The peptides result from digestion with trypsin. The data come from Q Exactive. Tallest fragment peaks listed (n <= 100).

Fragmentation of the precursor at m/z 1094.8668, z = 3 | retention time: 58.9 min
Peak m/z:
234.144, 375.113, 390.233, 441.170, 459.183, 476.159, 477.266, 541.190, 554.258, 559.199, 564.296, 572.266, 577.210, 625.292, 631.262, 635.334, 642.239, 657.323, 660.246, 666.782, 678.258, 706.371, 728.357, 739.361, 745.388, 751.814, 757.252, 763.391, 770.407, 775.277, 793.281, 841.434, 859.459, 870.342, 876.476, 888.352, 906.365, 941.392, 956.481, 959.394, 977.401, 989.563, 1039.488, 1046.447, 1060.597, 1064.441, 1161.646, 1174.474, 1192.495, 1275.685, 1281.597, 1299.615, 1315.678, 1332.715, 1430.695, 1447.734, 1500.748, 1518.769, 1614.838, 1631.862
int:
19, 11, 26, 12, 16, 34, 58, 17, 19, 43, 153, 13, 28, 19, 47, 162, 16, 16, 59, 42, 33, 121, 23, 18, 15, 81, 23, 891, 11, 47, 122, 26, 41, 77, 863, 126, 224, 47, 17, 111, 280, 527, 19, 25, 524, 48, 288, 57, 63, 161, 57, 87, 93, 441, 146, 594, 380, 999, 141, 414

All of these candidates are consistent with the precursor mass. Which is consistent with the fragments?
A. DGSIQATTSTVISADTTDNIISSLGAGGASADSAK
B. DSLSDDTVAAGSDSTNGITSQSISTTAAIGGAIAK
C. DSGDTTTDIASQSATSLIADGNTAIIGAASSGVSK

C, peptide DSGDTTTDIASQSATSLIADGNTAIIGAASSGVSK.

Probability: 99%
Peak identities:
mz,ion
234.144,y2
375.113,b4
390.233,y4
476.159,b5
477.266,y5
559.199,b6-H2O
564.296,y6
577.210,b6
635.334,y7
660.246,b7-H2O
678.258,b7
706.371,y8
745.388,y9-H2O
763.391,y9
775.277,b8-H2O
793.281,b8
876.476,y10
888.352,b9-H2O
906.365,b9
959.394,b10-H2O
977.401,b10
989.563,y11
1060.597,y12
1064.441,b11
1161.646,y13
1174.474,b12-H2O
1192.495,b12
1275.685,y14
1315.678,y15-NH3
1332.715,y15
1430.695,y16-NH3
1447.734,y16
1500.748,y17-H2O
1518.769,y17
1614.838,y18-NH3
1631.862,y18